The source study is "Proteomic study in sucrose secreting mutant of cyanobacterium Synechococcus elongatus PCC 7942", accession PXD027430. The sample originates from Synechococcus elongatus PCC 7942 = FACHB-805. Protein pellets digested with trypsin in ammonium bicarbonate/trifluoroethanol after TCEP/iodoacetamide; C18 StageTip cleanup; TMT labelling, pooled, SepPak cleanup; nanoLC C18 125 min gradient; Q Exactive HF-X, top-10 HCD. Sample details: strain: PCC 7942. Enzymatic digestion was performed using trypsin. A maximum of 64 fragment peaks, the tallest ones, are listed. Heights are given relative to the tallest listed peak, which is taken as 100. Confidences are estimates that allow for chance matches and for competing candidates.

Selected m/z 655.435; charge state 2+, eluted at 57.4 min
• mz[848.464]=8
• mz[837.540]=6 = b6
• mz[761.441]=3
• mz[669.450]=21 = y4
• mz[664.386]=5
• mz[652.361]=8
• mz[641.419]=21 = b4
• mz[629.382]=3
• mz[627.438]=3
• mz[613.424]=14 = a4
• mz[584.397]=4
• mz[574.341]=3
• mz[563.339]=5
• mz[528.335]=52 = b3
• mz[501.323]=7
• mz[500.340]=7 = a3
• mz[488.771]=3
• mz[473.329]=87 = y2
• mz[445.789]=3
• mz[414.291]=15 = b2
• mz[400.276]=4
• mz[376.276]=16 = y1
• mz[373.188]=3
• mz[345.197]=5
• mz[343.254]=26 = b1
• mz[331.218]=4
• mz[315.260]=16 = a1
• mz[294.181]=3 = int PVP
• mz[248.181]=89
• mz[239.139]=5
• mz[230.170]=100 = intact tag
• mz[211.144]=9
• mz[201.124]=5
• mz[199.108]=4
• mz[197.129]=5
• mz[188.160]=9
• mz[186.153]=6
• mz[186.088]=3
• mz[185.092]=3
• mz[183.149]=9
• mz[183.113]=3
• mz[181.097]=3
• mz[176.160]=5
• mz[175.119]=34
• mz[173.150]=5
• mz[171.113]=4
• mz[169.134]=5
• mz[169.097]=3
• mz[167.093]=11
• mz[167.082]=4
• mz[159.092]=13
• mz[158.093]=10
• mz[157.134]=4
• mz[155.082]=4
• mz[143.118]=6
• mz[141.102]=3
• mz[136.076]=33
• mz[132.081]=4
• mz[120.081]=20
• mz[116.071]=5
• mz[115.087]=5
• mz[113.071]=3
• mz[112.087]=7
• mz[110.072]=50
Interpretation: [TMT6plex]-LANIPVPK[TMT6plex]
Confidence: 99%
Backbone bonds with an ion: 6 of 7; Neutral mass: 1308.855 Da; Order not fixed by the main ion series: P5-V6